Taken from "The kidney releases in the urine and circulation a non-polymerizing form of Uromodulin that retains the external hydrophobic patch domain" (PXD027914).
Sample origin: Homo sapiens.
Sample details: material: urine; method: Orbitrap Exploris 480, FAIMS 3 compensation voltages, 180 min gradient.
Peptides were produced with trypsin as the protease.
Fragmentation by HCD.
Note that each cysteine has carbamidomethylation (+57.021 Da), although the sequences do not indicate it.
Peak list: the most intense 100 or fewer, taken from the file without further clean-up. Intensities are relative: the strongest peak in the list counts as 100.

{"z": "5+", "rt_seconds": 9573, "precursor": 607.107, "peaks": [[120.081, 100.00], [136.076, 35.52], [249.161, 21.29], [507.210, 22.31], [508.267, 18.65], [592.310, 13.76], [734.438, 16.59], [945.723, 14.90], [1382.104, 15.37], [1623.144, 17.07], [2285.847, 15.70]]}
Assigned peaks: y4 (508.267), y6 +LL (734.438), b4 (507.210), a2 (249.161), Imm-F (120.081), Imm-Y (136.076)
Best match: LYDDIDFDIEEFAKDVGAQILLHSHK
Posterior probability: 0.60
Other contenders: n/a